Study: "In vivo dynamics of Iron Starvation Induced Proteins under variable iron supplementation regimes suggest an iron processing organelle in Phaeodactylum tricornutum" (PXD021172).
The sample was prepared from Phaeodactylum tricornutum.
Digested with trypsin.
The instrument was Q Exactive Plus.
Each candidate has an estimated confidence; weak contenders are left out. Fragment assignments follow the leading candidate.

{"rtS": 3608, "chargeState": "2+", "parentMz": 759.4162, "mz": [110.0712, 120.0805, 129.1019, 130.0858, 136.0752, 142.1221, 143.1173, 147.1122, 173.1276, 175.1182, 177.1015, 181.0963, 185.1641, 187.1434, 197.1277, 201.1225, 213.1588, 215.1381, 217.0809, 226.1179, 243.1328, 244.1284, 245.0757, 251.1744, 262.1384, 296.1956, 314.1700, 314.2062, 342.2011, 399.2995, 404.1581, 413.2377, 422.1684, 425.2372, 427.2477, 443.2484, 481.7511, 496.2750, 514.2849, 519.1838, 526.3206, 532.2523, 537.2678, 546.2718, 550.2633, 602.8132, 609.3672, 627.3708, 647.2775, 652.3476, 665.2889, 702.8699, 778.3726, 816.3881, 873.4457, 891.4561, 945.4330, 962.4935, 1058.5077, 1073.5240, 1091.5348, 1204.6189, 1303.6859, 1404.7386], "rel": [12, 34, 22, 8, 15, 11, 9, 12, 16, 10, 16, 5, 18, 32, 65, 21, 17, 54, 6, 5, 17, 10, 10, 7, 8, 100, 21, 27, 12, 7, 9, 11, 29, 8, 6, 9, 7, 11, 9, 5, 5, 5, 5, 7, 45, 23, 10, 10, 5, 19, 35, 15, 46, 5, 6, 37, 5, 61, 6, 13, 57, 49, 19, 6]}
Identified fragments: 129.1019 = y1-H2O; 130.0858 = y1-NH3; 147.1122 = y1; 173.1276 = TV-CO internal; 185.1641 = VL-CO internal; 187.1434 = a2; 197.1277 = b2-H2O; 201.1225 = TV internal; 213.1588 = VL internal; 215.1381 = b2; 243.1328 = LE internal; 244.1284 = y2-H2O; 262.1384 = y2; 296.1956 = b3-H2O; 314.1700 = LEA internal; 314.2062 = b3; 342.2011 = VLE internal; 404.1581 = y3-H2O; 413.2377 = VLEA internal; 422.1684 = y3; 443.2484 = TVLE internal; 481.7511 = y8++; 519.1838 = DKC[Carbamidomethyl]D internal; 532.2523 = y4-H2O; 537.2678 = y9-H2O++; 546.2718 = y9++; 550.2633 = y4; 602.8132 = y10++; 627.3708 = b6; 647.2775 = y5-H2O; 652.3476 = y11++; 665.2889 = y5; 702.8699 = y12++; 778.3726 = y6; 873.4457 = y7-H2O; 891.4561 = y7; 962.4935 = y8; 1073.5240 = y9-H2O; 1091.5348 = y9; 1204.6189 = y10; 1303.6859 = y11; 1404.7386 = y12
Call: ITVLEALLDKC[Carbamidomethyl]DK
Estimated probability: 0.99
Theoretical neutral mass: 1516.8171 Da
Precursor error: +0.5 ppm
Matched intensity: 82%
Bond coverage: 12 of 12
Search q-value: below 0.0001
Species: Phaeodactylum tricornutum
Order taken from the database: none